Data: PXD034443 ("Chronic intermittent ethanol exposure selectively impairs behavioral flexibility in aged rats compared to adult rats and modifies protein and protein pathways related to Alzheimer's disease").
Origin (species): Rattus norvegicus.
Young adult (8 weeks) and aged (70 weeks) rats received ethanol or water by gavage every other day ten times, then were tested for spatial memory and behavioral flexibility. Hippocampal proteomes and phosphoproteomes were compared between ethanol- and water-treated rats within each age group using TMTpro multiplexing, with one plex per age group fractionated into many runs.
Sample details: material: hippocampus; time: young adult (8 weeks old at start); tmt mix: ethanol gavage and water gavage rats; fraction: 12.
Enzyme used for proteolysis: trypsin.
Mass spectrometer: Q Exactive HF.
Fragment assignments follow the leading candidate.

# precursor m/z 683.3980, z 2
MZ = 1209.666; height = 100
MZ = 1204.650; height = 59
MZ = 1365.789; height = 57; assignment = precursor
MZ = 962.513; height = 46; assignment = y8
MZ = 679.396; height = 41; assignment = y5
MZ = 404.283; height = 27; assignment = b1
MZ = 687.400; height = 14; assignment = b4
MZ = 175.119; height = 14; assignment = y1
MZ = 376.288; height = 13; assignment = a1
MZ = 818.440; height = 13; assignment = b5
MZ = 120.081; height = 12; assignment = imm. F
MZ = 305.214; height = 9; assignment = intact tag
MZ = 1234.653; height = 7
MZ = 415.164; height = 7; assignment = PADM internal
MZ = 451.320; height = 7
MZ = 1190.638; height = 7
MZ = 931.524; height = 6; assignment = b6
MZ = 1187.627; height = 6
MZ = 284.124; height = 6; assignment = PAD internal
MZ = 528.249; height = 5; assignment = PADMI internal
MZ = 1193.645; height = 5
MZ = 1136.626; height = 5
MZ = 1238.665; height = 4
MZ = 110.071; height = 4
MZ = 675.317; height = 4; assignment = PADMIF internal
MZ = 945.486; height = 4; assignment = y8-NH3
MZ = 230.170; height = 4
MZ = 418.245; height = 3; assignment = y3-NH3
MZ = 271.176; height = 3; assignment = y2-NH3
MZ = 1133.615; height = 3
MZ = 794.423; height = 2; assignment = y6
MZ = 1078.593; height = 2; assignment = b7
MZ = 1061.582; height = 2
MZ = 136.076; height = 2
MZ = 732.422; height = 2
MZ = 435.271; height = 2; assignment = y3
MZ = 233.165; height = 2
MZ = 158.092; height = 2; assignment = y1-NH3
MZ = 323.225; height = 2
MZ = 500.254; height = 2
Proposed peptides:
  [TMTpro]-VPADMIFLR, very strong, 99%
Chemical formula: C57[13C]7H105N13[15N]2O15S
Bond coverage: 7 of 8
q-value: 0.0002